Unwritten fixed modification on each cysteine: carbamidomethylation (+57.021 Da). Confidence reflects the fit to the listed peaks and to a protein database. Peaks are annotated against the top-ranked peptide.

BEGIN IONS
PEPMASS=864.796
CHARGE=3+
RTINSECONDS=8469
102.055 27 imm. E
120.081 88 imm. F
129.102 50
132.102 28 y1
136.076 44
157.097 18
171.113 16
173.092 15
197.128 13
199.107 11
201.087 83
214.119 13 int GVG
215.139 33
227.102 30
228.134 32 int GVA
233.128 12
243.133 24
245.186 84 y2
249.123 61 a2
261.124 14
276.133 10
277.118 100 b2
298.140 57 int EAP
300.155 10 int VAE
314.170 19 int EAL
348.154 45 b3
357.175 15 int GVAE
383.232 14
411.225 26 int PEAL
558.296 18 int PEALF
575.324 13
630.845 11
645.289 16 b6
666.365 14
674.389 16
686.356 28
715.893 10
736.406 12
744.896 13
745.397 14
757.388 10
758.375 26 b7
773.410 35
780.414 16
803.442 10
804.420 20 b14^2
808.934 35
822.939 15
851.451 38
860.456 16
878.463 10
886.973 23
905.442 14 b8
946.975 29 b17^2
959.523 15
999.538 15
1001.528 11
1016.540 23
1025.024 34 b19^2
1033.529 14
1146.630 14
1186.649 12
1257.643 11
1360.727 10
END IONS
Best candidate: FEAPEALFQPHLINVEGVGVAELL
ID confidence: good
PTMs: none | Chemical formula: C121H186N28O35 | Calculated mass: 2591.3635 Da | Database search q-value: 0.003 | Protein match: Actin-related protein 2 (Actr2, P61161) | Position in protein: 259-282 | Organism: Mus musculus | Precursor neutral mass: 2591.366 Da | Cleavage: one end was not made by the enzyme

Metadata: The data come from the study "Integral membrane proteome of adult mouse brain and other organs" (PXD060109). The biological material was derived from Mus musculus. Sample conditions: genotype: wild type; material: spleen; extract: integral membrane fraction (carbonate-extracted); time: adult. Digestion: trypsin.